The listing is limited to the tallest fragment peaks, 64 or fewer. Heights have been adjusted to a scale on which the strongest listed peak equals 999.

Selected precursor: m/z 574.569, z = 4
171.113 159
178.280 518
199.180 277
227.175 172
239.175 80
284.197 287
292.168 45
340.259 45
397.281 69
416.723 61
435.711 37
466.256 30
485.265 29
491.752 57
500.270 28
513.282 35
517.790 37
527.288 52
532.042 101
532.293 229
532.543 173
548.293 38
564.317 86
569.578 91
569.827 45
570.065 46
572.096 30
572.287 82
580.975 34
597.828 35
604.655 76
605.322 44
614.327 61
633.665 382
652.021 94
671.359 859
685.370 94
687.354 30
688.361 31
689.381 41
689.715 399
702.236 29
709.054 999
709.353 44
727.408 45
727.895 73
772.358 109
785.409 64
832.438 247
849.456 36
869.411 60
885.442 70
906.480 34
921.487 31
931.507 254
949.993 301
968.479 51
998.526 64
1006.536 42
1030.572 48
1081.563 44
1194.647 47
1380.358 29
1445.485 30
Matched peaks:
- 849.456: y16²⁺
- 906.480: y17²⁺ +N
- 604.655: y17³⁺
- 949.993: y18²⁺ +S
- 633.665: y18³⁺
- 1006.536: y19²⁺ +L
- 671.359: y19³⁺
- 709.054: y20³⁺ +L
- 532.042: y20⁴⁺
- 171.113: b2 +AV
- 284.197: b3 +L
- 397.281: b4 +L
- 570.065: precursor-H2O⁴⁺
- 199.180: internal LL-CO
- 227.175: internal LL
- 532.293: y20⁴⁺ iso1
- 532.543: y20⁴⁺ iso2
Best match: AVLLSNGGEKNPDVILDTIAQK
Certainty: 0.90
Chemical formula: C100H171N27O34; Monoisotopic mass: 2294.2482 Da; Explained intensity: 54%; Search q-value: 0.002; Order not fixed by the main ion series: A1-V2, G7-K22

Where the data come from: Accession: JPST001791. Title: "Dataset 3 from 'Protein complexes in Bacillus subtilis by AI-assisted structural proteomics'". The origin of the sample is Bacillus subtilis subsp. subtilis str. 168. Sample details: strain: 168; material: cells, soluble proteome; treatment: in-cell crosslinking with DSSO; extract: crosslinked peptides enriched by cation exchange and size exclusion chromatography. Protease: trypsin. Tandem mass spectra were obtained on Orbitrap Fusion Lumos.